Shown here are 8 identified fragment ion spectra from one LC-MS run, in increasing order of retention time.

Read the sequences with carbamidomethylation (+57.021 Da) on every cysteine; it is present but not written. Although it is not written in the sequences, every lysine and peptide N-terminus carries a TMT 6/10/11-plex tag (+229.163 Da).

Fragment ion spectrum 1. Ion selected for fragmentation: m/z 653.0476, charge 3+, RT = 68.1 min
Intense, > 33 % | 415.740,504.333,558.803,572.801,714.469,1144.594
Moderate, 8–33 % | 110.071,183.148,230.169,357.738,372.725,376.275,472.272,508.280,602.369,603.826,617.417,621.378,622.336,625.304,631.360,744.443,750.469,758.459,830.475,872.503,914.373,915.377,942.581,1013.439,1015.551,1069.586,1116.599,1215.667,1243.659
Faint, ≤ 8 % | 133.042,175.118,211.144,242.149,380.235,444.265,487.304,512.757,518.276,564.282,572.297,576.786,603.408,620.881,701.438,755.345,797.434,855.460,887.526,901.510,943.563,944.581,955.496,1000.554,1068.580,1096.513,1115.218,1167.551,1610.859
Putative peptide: RVMVDANEVPIQK
Estimated confidence: 99%
Observed mass: 1956.121 Da
Annotated peaks: internal PI-CO at 183.148, internal PI at 211.144, intact tag at 230.169, internal IQ at 242.149, y4 2+ at 357.738, y1 at 376.275, b5 2+ at 415.740, y2-NH3 at 487.304, y2 at 504.333, b7 2+ at 508.280, b8 2+ at 572.801, y3 at 617.417, b9 2+ at 622.336, y4 at 714.469, b5 at 830.475, b6 at 901.510, y6 at 942.581, b7 at 1015.551, a8 at 1116.599, b8 at 1144.594, a9 at 1215.667, b9 at 1243.659

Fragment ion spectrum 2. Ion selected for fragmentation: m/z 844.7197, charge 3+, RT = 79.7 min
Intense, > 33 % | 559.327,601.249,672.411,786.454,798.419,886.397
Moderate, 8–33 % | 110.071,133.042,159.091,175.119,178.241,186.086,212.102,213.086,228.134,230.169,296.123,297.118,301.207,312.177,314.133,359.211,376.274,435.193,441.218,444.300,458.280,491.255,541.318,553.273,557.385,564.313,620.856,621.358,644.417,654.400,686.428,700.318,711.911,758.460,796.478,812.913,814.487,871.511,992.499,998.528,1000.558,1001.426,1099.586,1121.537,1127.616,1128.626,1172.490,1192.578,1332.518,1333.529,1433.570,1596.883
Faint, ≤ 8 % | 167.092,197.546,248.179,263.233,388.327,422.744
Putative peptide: EVTINPDTTCGNDWVCEHR
Estimated confidence: 99%
Observed mass: 2531.137 Da
Annotated peaks: H immonium at 110.071, C(cam) immonium at 133.042, W immonium at 159.091, y1 at 175.119, internal NP at 212.102, internal PD at 213.086, internal IN at 228.134, intact tag at 230.169, internal PDT-H2O at 296.123, y2 at 312.177, internal PDT at 314.133, b1 at 359.211, y6-NH3 2+ at 435.193, y3 at 441.218, b2 at 458.280, b3-H2O at 541.318, b3 at 559.327, y4 at 601.249, a4 at 644.417, b4-H2O at 654.400, b4 at 672.411, y5 at 700.318, a5 at 758.460, b5 at 786.454, y6 at 886.397, b7 at 998.528, y7 at 1001.426, b8 at 1099.586, y9 at 1172.490, y10 at 1332.518, y10 M+1 at 1333.529, y11 at 1433.570
Likely co-fragmented peptide: LTLEQGQQLVAEGHPGAGQAAAR [z=3] - b2 at 444.300, b3 at 557.385, b4 at 686.428, y9 at 798.419, b5 at 814.487, b6 at 871.511, y11 at 992.499, y12 at 1121.537, b8 at 1127.616, y13 at 1192.578, b13 at 1596.883

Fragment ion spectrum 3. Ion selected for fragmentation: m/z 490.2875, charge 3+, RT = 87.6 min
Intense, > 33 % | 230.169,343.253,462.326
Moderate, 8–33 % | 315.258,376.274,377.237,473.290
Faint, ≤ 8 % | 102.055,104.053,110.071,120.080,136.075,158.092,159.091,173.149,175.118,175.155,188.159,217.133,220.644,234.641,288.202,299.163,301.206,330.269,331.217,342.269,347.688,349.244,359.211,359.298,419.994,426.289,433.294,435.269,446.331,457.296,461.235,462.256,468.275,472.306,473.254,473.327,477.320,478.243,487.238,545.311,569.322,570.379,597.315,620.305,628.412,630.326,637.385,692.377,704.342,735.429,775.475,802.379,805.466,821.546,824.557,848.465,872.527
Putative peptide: THEPFNLLLR
Estimated confidence: 90%
Observed mass: 1467.841 Da
Annotated peaks: E immonium at 102.055, H immonium at 110.071, F immonium at 120.080, y1-NH3 at 158.092, y1 at 175.118, intact tag at 230.169, b2 2+ at 234.641, y2 at 288.202, b3 2+ at 299.163, b1 at 331.217, b4 2+ at 347.688, b2 at 468.275, b6 2+ at 478.243, a3 at 569.322, b3 at 597.315, y5 at 628.412, y6 at 775.475, y7 at 872.527

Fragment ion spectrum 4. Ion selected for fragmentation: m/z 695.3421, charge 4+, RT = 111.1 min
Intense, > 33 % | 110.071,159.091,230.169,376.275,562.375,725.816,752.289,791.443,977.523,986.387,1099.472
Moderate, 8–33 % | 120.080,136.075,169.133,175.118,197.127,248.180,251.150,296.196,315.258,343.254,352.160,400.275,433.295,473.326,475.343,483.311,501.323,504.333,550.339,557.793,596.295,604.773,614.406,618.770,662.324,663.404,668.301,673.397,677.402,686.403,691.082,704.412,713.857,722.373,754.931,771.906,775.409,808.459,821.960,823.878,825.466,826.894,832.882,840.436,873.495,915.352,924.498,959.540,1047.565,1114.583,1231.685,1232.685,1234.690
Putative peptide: SCCDYALHVDITHWNDSVK
Estimated confidence: 99%
Observed mass: 2777.339 Da
Annotated peaks: H immonium at 110.071, Y immonium at 136.075, W immonium at 159.091, intact tag at 230.169, internal LH at 251.150, internal HVD at 352.160, y1 at 376.275, y2 at 475.343, y7 2+ at 557.793, y3 at 562.375, b8 2+ at 618.770, b9 2+ at 668.301, y4 at 677.402, prec-NH3 4+ at 691.082, y10-NH3 2+ at 713.857, y10 2+ at 722.373, b10 2+ at 725.816, b4 at 752.289, y11 2+ at 771.906, y5 at 791.443, b12-H2O 2+ at 823.878, b12 2+ at 832.882, y12 2+ at 840.436, b5 at 915.352, y6 at 977.523, b6 at 986.387, b7 at 1099.472, y7 at 1114.583

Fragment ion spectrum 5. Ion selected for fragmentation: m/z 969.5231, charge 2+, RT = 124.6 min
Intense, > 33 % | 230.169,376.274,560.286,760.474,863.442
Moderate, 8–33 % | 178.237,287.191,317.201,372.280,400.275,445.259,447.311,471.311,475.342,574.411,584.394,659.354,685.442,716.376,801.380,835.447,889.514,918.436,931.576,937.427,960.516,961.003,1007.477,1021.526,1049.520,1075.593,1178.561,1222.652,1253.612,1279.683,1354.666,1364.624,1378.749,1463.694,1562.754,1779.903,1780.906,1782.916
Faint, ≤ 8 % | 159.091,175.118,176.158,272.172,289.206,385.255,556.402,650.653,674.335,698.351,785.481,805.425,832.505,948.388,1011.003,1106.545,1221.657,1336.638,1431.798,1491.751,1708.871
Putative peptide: SQDVGFWEGEVVK
Estimated confidence: 99%
Observed mass: 1937.032 Da
Annotated peaks: W immonium at 159.091, intact tag at 230.169, a1 at 289.206, b1 at 317.201, y1 at 376.274, b2 at 445.259, y2 at 475.342, y3-H2O at 556.402, b3 at 560.286, y3 at 574.411, b4 at 659.354, y4-H2O at 685.442, b5 at 716.376, y5 at 760.474, a6 at 835.447, b6 at 863.442, y6 at 889.514, prec-H2O 2+ at 960.516, prec-NH3 2+ at 961.003, a7 at 1021.526, b7 at 1049.520, y7 at 1075.593, b8 at 1178.561, y8 at 1222.652, y9 at 1279.683, a10 at 1336.638, b10 at 1364.624, y10 at 1378.749, b11 at 1463.694, b12 at 1562.754

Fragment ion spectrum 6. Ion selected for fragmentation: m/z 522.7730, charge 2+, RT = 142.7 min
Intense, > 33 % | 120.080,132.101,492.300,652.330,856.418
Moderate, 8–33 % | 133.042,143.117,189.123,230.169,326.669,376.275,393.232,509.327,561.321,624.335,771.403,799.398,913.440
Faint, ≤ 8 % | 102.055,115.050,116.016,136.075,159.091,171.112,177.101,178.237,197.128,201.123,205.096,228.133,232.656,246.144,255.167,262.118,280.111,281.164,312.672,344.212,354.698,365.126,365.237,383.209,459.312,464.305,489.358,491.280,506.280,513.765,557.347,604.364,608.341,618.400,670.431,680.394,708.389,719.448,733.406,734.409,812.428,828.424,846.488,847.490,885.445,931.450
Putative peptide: YVCFGGL
Estimated confidence: 99%
Observed mass: 1043.531 Da
Annotated peaks: internal GG at 115.050, F immonium at 120.080, y1 at 132.101, C(cam) immonium at 133.042, Y immonium at 136.075, y2-H2O at 171.112, internal FG-CO at 177.101, y2 at 189.123, internal FG at 205.096, y3-H2O at 228.133, intact tag at 230.169, y3 at 246.144, internal FGG at 262.118, internal CFG at 365.126, a1 at 365.237, b1 at 393.232, a2 at 464.305, b2 at 492.300, prec-H2O 2+ at 513.765, a3 at 624.335, b3 at 652.330, a4 at 771.403, b4 at 799.398, a5 at 828.424, b5 at 856.418, a6 at 885.445, b6 at 913.440

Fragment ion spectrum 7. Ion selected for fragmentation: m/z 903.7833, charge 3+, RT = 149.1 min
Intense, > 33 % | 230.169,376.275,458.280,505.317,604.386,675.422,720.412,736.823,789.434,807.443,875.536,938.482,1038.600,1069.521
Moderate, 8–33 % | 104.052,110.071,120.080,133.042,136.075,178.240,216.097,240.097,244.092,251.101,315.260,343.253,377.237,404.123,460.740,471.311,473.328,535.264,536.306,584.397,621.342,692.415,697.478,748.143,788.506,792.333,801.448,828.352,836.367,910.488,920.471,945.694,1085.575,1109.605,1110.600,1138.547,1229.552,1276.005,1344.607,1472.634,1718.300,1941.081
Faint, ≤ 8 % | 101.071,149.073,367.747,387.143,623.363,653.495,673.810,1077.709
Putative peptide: LDYVSMMCNEQAYSLAVEK
Estimated confidence: 99%
Observed mass: 2708.328 Da
Annotated peaks: Q immonium at 101.071, M immonium at 104.052, C(cam) immonium at 133.042, Y immonium at 136.075, internal NE-CO at 216.097, intact tag at 230.169, internal NE at 244.092, internal YS at 251.101, a1 at 315.260, b1 at 343.253, y1 at 376.275, internal CNE at 404.123, b2 at 458.280, y2 at 505.317, y3 at 604.386, b3 at 621.342, y4 at 675.422, a4 at 692.415, b4 at 720.412, y5 at 788.506, b5-H2O at 789.434, b5 at 807.443, y6 at 875.536, a6 at 910.488, b6-H2O at 920.471, b6 at 938.482, y7 at 1038.600, b7 at 1069.521, b8 at 1229.552, b10 at 1472.634

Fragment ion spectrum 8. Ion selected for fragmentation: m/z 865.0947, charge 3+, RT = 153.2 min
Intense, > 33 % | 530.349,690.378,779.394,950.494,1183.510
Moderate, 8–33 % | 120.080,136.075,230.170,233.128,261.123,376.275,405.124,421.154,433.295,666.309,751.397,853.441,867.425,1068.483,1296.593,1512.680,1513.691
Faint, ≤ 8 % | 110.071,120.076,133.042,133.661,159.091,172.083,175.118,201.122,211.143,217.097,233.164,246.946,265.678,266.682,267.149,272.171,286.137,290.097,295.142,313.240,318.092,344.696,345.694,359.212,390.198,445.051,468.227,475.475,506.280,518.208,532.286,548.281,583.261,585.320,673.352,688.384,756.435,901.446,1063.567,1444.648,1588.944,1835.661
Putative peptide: EFCISSDDLFSLPYCPGK
Estimated confidence: 99%
Observed mass: 2592.262 Da
Annotated peaks: F immonium at 120.080, C(cam) immonium at 133.042, Y immonium at 136.075, internal IS at 201.122, internal LP at 211.143, intact tag at 230.170, internal PY-CO at 233.128, internal PY at 261.123, y3 2+ at 265.678, internal SSD at 290.097, internal SDD at 318.092, y4 2+ at 345.694, b1 at 359.212, y1 at 376.275, internal SSDD at 405.124, internal PYC at 421.154, y2 at 433.295, b2 at 506.280, internal PYCP at 518.208, y3 at 530.349, b3 at 666.309, y4-NH3 at 673.352, y4 at 690.378, a4 at 751.397, b4 at 779.394, y5 at 853.441, y6 at 950.494, b7 at 1068.483, b8 at 1183.510, b9 at 1296.593, b11-H2O at 1512.680, b11-H2O M+1 at 1513.691

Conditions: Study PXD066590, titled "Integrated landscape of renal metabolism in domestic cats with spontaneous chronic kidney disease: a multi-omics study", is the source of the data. Source species: Felis catus. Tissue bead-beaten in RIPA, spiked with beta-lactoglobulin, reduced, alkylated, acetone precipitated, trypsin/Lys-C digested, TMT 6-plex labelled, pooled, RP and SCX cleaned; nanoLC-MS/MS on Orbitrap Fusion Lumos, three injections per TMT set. Experimental condition: material: kidney cortex. Digestion of the proteins employed trypsin. The peptides were measured on Orbitrap Fusion Lumos.